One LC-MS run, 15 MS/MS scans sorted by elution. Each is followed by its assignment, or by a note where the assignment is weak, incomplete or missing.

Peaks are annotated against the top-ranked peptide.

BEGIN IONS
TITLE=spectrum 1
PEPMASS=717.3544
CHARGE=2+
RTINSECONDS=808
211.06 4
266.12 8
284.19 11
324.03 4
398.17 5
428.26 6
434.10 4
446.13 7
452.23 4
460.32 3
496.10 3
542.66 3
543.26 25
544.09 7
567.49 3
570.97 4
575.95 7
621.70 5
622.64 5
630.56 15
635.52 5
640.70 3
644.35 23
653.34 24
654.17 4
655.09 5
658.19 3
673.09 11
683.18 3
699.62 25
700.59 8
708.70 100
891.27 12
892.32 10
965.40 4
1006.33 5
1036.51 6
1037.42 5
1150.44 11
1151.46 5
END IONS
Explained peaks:
y(2) 284.19
y(3) 398.17
y(9) 891.27
y(9)++ 446.13
y(10) 1006.33
b(4) 428.26
b(5) 543.26
b(10) 965.40
b(11) 1036.51
b(12) 1150.44
b(13)++ 644.35
y(2)-H2O 266.12
y(4)-NH3 452.23
parent-H2O++ 708.70
b(5) M+1 544.09
b(11) M+1 1037.42
b(12) M+1 1151.46
Shortlist:
#1 TAVRN[Deamidated]NGGGHANHK, moderate
#2 TAVRNN[Deamidated]GGGHANHK, very low

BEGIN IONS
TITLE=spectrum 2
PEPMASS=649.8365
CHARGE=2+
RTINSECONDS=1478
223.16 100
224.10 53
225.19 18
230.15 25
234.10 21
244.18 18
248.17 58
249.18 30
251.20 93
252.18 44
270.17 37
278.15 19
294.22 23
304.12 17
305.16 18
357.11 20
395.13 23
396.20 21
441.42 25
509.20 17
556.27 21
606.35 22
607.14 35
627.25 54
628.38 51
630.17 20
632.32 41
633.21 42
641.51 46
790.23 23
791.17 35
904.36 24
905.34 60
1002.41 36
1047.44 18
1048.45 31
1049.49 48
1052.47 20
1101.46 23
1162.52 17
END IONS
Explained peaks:
y(2) 248.17
y(3) 395.13
y(4) 509.20
b(4) 556.27
b(5) 627.25
b(6) 790.23
b(7) 904.36
y(2)-H2O 230.15
a(2) 270.17
Shortlist:
#1 K[Butyryl]VEEAYNFTK, moderate

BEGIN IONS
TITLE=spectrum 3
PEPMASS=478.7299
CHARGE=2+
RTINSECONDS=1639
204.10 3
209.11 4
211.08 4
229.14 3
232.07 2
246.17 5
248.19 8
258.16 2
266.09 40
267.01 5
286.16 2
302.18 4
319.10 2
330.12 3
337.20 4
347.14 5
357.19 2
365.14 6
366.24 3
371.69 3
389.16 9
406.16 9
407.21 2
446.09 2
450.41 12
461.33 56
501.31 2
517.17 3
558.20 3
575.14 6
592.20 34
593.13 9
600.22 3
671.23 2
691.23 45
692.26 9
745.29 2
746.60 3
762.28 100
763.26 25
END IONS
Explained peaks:
y(2) 246.17
y(3) 406.16
y(4) 592.20
y(5) 691.23
y(6) 762.28
y(7)++ 450.41
b(3) 266.09
b(4) 365.14
y(2)-NH3 229.14
y(3)-NH3 389.16
y(4)-NH3 575.14
y(6)-NH3 745.29
b(3)-H2O 248.19
b(4)-H2O 347.14
y(3) M+1 407.21
y(4) M+1 593.13
y(5) M+1 692.26
y(6) M+1 763.26
Shortlist:
#1 GHAVWC[Carbamidomethyl]AR, very high
Species: Bacillus subtilis

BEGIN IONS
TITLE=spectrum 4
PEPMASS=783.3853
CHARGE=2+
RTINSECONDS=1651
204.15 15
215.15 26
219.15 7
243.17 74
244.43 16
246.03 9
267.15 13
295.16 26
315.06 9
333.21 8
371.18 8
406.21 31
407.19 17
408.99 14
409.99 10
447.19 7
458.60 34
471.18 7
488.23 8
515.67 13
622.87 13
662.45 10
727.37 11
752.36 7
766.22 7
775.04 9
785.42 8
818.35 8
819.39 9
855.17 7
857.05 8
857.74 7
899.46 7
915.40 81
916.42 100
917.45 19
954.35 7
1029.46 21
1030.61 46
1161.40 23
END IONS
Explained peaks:
y(3) 488.23
y(7) 818.35
y(8) 915.40
y(8)++ 458.60
y(9) 1029.46
y(9)++ 515.67
y(11)++ 662.45
b(2) 243.17
b(3) 406.21
y(3)-NH3 471.18
a(2) 215.15
Shortlist:
#1 LEYMNPGSSVK[Butyryl]DR, high
Species: Bacillus subtilis

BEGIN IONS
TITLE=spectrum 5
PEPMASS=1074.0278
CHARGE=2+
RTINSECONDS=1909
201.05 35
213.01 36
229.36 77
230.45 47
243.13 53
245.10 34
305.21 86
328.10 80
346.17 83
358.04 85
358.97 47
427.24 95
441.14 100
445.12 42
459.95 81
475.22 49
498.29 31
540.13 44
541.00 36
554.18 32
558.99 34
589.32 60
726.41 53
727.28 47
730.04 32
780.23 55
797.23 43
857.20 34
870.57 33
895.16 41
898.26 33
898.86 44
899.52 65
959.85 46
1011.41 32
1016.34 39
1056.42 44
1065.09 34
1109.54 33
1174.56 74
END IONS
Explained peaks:
y(3) 305.21
y(5) 475.22
y(6) 589.32
y(7) 726.41
y(8) 797.23
y(9) 898.26
y(10) 1011.41
y(11) 1174.56
y(17)++ 895.16
b(3) 358.04
b(8) 857.20
b(4)-H2O 441.14
a(2) 201.05
Shortlist:
#1 IDETVNQGDYLTAHNGIGTK at M+1, very high
Species: Bacillus subtilis

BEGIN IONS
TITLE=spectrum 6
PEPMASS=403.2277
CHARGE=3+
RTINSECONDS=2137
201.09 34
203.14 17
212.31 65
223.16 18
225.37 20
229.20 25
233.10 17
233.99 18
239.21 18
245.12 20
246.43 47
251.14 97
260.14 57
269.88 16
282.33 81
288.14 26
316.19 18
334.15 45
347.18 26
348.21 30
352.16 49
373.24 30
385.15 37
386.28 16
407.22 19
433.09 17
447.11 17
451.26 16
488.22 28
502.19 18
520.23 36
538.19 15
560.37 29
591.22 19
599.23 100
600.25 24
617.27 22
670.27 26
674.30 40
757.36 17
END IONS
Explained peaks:
y(2) 260.14
y(3) 373.24
y(4) 488.22
y(5) 617.27
y(7) 757.36
b(2) 251.14
b(3) 352.16
b(4) 451.26
b(5) 520.23
b(6) 591.22
b(2)-H2O 233.10
b(3)-H2O 334.15
b(5)-H2O 502.19
a(2) 223.16
Shortlist:
#1 LHTVS[Dehydrated]AEDLLK, low
#2 LHTVSAE[Dehydrated]DLLK, very low
#3 LHT[Dehydrated]VSAEDLLK, very low

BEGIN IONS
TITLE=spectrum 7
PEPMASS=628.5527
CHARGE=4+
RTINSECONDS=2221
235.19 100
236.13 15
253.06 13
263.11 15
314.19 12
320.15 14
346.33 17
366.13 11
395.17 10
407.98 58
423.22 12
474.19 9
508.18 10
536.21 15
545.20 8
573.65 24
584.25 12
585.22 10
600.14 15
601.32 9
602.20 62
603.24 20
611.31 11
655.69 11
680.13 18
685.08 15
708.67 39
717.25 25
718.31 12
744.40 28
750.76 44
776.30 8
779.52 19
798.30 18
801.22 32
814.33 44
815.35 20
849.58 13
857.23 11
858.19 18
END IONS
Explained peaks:
y(5) 474.19
y(6) 545.20
y(7) 602.20
y(8) 717.25
y(9) 814.33
y(9)++ 407.98
y(16)++ 708.67
y(18)++ 801.22
y(19)++ 857.23
y(24)+++ 750.76
b(2) 263.11
b(3) 320.15
b(6) 685.08
b(7) 798.30
b(17)++ 849.58
y(7)-H2O 584.25
a(2) 235.19
y(15)++ or b(21)+++ 680.13
y(7) M+1 603.24
y(8) M+1 718.31
y(9) M+1 815.35
Shortlist:
#1 DFGIDHIINAGGGVHGHPN[Deamidated]GAQGGGR, very high
Species: Bacillus subtilis

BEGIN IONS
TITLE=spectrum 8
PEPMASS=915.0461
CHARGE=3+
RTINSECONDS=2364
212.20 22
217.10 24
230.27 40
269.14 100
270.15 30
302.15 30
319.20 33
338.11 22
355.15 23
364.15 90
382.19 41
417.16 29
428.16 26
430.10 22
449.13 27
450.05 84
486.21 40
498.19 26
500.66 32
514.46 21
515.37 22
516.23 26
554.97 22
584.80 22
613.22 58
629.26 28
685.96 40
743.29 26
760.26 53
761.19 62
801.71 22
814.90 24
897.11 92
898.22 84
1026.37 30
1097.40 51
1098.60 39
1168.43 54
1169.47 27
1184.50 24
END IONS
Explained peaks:
y(3) 319.20
y(4) 450.05
y(5) 613.22
y(6) 760.26
y(7) 897.11
y(8) 1026.37
y(9) 1097.40
y(10) 1168.43
y(10)++ 584.80
b(2) 269.14
b(3) 382.19
y(3)-NH3 302.15
y(6)-NH3 743.29
b(3)-H2O 364.15
a(5) 498.19
y(7)++ or b(8)-H2O++ 449.13
y(9) M+1 1098.60
y(10) M+1 1169.47
Shortlist:
#1 HMLSGC[Carbamidomethyl]NDMNDGELAAEHFYMSGR at M+1, high
Species: Bacillus subtilis

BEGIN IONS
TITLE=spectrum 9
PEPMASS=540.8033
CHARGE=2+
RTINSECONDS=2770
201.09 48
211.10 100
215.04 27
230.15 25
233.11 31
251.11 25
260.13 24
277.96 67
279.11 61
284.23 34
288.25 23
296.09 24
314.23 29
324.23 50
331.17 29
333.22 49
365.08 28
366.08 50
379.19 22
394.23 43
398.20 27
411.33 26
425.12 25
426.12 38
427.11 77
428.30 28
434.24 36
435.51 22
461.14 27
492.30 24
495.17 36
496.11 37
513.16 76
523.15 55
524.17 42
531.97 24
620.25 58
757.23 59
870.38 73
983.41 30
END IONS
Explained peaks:
y(2) 333.22
y(3) 434.24
y(4) 620.25
y(5) 757.23
y(5)++ 379.19
y(6) 870.38
y(7) 983.41
y(7)++ 492.30
b(2) 211.10
b(3) 324.23
b(4) 461.14
a(3) 296.09
parent-H2O++ 531.97
Shortlist:
#1 PLIHWTWK, very high
Species: Bacillus subtilis

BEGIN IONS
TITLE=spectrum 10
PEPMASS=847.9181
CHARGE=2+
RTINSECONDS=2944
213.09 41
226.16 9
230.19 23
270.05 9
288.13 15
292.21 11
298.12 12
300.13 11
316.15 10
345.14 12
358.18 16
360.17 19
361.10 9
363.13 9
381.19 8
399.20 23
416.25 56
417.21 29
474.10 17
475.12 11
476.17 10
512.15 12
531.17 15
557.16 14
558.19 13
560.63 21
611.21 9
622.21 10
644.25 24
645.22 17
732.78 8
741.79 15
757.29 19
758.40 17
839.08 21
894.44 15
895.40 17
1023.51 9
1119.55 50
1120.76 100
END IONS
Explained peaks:
y(2) 230.19
y(3) 358.18
y(5) 622.21
b(2) 316.15
y(2)-NH3 213.09
b(2)-H2O 298.12
b(3)-H2O 399.20
b(4)-H2O 512.15
a(2) 288.13
parent-H2O++ 839.08
Shortlist:
#1 EWTISDIEVTYKPN, high
Species: Bacillus subtilis

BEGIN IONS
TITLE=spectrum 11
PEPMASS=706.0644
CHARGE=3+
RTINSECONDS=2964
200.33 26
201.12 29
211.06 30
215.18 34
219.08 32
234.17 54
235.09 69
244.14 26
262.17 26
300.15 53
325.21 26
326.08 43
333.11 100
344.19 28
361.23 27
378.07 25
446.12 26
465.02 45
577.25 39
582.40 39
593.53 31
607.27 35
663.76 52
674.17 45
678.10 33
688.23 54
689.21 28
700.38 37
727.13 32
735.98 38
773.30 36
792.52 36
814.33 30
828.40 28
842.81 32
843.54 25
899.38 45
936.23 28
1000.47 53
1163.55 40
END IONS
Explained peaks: none made
Shortlist: unidentified

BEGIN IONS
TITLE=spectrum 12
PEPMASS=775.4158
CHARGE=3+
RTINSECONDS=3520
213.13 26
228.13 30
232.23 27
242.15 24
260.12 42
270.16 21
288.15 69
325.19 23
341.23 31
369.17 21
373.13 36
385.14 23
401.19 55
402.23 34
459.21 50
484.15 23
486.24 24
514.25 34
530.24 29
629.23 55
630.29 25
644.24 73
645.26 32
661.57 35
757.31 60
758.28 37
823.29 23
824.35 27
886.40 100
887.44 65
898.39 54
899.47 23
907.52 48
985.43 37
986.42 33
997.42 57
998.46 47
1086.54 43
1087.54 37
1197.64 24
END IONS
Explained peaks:
y(2) 232.23
y(4) 402.23
y(5) 459.21
y(6) 530.24
y(7) 644.24
y(8) 757.31
y(9) 886.40
y(10) 985.43
y(11) 1086.54
b(3) 288.15
b(4) 401.19
b(5) 514.25
b(6) 629.23
b(9) 898.39
b(10) 997.42
y(4)-NH3 385.14
y(12)-NH3 1197.64
b(3)-H2O 270.16
b(8)-H2O 823.29
b(8)-NH3 824.35
a(3) 260.12
a(5) 486.24
b(6) M+1 630.29
y(7) M+1 645.26
y(8) M+1 758.28
y(9) M+1 887.44
b(9) M+1 899.47
y(11) M+1 1087.54
Shortlist:
#1 GT[Dehydrated]FIIDPDGVIQTVEINAGGIGR, moderate
#2 GTFIID[Dehydrated]PDGVIQTVEINAGGIGR, very low
#3 GTFIIDPD[Dehydrated]GVIQTVEINAGGIGR, very low
Species: Bacillus subtilis

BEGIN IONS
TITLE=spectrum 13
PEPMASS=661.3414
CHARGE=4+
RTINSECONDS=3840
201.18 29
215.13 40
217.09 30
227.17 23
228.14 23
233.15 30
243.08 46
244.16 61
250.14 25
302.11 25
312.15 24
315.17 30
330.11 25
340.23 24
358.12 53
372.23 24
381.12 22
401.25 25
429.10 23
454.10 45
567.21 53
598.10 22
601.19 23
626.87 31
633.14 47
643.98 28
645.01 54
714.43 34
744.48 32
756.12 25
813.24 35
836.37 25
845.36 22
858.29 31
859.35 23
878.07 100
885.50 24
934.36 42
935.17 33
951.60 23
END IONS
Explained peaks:
y(2) 244.16
y(3) 381.12
y(6) 744.48
y(7)++ 401.25
y(8) 858.29
y(15)++ 813.24
y(17)++ 934.36
y(2)-NH3 227.17
b(2)-H2O 243.08
b(3)-H2O 358.12
b(4)-H2O 429.10
a(2) 233.15
Shortlist:
#1 EMDADTLIEAVK[Butyryl]VVAEGGSYLHPK, very low

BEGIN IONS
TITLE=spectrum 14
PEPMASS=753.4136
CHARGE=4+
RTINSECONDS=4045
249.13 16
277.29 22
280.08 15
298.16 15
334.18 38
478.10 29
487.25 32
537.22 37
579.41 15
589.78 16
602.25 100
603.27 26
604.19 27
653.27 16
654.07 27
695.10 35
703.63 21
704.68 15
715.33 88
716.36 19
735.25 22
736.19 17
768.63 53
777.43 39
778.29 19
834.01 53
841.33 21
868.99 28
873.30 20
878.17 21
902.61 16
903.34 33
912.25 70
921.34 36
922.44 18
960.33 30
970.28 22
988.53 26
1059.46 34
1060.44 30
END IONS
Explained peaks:
y(5) 487.25
y(6) 602.25
y(7) 715.33
y(9) 873.30
y(11)++ 537.22
y(18)++ 903.34
b(9) 1059.46
b(11)++ 653.27
b(13)++ 777.43
b(14)++ 834.01
b(16)++ 921.34
y(10) or b(17)-H2O++ 960.33
y(6) M+1 603.27
y(7) M+1 716.36
Shortlist:
#1 LIRPEEIAHFVTFLSSPLSSAIN[Deamidated]GAALR, high
Species: Bacillus subtilis

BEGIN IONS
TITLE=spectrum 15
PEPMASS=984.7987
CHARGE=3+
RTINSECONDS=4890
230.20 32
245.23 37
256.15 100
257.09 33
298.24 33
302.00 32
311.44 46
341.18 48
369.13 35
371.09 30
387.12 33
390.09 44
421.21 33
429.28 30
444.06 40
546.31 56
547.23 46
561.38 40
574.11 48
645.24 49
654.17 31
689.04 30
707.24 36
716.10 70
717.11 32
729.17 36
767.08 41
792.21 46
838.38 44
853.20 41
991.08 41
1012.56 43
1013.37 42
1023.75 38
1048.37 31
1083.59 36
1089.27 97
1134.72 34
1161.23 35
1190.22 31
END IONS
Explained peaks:
y(4) 390.09
y(6) 546.31
y(7) 645.24
y(8) 792.21
b(8) 716.10
b(8) M+1 717.11
Shortlist:
#1 AC[Carbamidomethyl]AGEAGVPFFSISGSDFVEMFVGVGASR at M+1, high
Species: Bacillus subtilis

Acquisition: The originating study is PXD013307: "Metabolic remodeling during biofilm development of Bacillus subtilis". Organism of origin: Bacillus subtilis subsp. subtilis NCIB 3610 = ATCC 6051 = DSM 10. Time-resolved study of metabolic remodeling during pellicle biofilm development in Bacillus subtilis, combining metabolomics, transcriptomics and proteomics. Biofilm cells were sampled at time points from 8 to 32 hours of growth; these runs are proteomic analyses of late biofilm time points. Digestion of the proteins employed trypsin. Acquired with HCD fragmentation. Fragment m/z values are accurate only to about 0.5.